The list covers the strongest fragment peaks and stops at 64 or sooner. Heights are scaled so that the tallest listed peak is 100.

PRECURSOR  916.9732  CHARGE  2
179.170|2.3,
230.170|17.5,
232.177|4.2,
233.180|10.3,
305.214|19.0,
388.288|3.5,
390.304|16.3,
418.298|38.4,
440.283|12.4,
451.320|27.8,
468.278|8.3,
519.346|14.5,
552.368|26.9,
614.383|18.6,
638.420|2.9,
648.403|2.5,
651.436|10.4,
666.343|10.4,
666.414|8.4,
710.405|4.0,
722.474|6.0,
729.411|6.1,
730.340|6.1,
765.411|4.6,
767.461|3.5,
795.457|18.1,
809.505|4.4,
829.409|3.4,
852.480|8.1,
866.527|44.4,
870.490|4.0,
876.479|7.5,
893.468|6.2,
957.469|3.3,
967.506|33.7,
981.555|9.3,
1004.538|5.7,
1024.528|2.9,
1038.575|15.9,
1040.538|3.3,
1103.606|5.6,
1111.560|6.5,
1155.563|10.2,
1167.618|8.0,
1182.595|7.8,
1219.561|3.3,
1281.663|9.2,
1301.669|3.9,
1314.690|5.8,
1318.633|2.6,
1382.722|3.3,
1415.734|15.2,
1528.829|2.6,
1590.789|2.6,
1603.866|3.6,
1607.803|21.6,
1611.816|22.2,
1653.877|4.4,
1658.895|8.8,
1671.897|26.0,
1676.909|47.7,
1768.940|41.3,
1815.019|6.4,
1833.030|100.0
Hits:
#1 (+304.21)-YM(+15.99)DVQFDYK(+304.21), 90%
Calculated mass: 1831.9312 Da | Precursor mass error: +0.4 ppm | Cleavages seen: 7 of 8 | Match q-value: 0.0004 | Protein match: Unconventional myosin-Ic (MYO1C, A0A9F2R652) | Measured neutral mass: 1831.932 Da | Residues whose order the peaks leave open: M2-D3
Fragment matches: 451.32 is y1, 305.21 is tag ion, 614.38 is y2, 440.28 is a1, 666.34 is b3-CH4SO, 1155.56 is b7-CH4SO, 468.28 is b1, 876.48 is y4, 893.47 is b5-CH4SO, 730.34 is b3, 729.41 is y3, 1004.54 is y5, 1103.61 is y6, 765.41 is b4-CH4SO, 1301.67 is y8-CH4SO, 829.41 is b4, 957.47 is b5, 1040.54 is b6-CH4SO, 1219.56 is b7, 1318.63 is b8-CH4SO

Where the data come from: Source organism: Python bivittatus. Proteolysis was carried out with trypsin. Mass spectrometer used: Q Exactive HF-X. Fragment m/z values are singly charged equivalents where a charge could be assigned, and as recorded otherwise.